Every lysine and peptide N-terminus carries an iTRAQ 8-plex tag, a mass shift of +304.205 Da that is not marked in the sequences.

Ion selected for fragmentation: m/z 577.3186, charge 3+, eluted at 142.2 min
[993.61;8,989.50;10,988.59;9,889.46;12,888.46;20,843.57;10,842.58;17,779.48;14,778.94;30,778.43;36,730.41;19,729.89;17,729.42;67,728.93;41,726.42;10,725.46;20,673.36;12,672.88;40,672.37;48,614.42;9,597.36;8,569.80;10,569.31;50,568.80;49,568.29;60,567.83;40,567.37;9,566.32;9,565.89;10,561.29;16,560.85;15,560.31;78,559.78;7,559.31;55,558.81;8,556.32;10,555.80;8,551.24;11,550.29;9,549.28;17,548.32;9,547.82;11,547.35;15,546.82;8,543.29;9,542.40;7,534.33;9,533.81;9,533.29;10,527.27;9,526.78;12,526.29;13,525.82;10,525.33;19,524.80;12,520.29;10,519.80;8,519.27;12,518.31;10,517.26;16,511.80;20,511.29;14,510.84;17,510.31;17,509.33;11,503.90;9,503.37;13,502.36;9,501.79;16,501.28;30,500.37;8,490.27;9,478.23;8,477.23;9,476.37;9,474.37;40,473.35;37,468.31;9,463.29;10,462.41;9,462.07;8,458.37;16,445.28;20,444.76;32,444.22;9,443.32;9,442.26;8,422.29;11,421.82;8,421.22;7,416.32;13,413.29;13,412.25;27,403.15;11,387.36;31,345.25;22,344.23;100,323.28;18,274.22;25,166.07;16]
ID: YEQYLDNLLVR (90%)
Modifications: only the fixed ones
Error: -0.8 ppm
Share of listed intensity explained: 23%
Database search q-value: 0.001
Protein match: Phosphatidylinositol 4,5-bisphosphate 3-kinase catalytic subunit alpha isoform (Pik3ca, P42337)
Taxon: Mus musculus
Precursor neutral mass: 1728.934 Da
Peak annotations: 274.22: y2, 387.36: y3, 421.82: y7++, 468.31: b1, 500.37: y4, 501.28: b5++, 503.37: y8++, 597.36: b2, 614.42: y5, 672.37: b8++, 725.46: b3, 726.42: b3 M+1, 728.93: b9++, 729.42: y6, 778.43: b10++, 842.58: y7, 843.57: y7 M+1, 888.46: b4, 889.46: b4 M+1

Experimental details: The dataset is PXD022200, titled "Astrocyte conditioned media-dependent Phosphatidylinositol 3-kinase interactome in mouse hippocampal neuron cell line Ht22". Organism of origin: Mus musculus. Sample conditions: strain: Ht22; material: cells; extract: PI3K p85 immunoprecipitate; mixed channels: astrocyte conditioned media x3, cell-free media x3, blocking-peptide negative control. Proteins were proteolysed with trypsin. Mass spectrometer Orbitrap Fusion, fragmentation CID. Fragment m/z values are accurate only to about 0.5.